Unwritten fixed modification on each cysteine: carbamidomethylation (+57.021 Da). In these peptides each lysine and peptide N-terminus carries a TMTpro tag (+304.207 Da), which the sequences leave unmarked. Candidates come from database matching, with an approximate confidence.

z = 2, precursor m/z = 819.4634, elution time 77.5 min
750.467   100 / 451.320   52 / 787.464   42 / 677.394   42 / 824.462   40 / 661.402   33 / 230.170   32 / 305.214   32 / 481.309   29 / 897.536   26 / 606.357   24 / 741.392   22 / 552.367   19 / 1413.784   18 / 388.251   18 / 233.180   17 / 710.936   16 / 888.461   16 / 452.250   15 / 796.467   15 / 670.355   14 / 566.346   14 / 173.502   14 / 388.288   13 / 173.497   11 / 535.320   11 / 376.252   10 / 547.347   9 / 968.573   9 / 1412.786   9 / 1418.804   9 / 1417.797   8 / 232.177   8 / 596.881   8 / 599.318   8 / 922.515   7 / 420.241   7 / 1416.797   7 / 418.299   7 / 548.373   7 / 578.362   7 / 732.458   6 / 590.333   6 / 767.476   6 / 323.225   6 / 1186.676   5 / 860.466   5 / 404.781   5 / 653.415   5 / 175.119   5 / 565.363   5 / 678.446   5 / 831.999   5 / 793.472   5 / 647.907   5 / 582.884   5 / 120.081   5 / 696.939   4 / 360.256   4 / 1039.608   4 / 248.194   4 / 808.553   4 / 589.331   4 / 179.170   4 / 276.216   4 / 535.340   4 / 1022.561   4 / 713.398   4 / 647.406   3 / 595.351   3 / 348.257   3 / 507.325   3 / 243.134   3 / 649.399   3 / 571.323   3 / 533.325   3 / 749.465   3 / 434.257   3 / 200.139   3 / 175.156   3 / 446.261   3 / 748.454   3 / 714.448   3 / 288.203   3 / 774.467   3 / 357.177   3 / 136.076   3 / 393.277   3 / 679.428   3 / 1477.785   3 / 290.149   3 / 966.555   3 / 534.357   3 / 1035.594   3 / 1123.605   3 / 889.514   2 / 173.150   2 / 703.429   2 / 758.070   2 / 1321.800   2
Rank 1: M(+15.99)FAAFPTTK (0.99)
Mods: oxidation on M1
Matched intensity: 51%
Bond coverage: 8 of 8
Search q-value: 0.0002
Neutral mass: 1636.912 Da
Matched peaks:
- 451.320: y1
- 552.367: y2
- 653.415: y3
- 750.467: y4
- 897.536: y5
- 968.573: y6
- 1039.608: y7
- 1186.676: y8
- 452.250: b1
- 599.318: b2
- 670.355: b3
- 741.392: b4
- 888.461: b5
- 534.357: y2-H2O
- 535.340: y2-NH3
- 732.458: y4-H2O
- 535.320: b2-CH4SO
- 606.357: b3-CH4SO
- 677.394: b4-CH4SO
- 824.462: b5-CH4SO
- 1022.561: b7-CH4SO
- 1123.605: b8-CH4SO
- 571.323: a2
- 713.398: a4
- 860.466: a5
- 787.464: precursor-CH4SO^2
- 290.149: int(FAA)
- 120.081: immonium F
- 305.214: whole tag

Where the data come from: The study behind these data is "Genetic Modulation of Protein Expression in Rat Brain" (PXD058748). Taxon: Rattus norvegicus. Experimental condition: material: whole brain. Cleavage enzyme: trypsin. The measurements used Orbitrap Fusion as the mass spectrometer and HCD for fragmentation.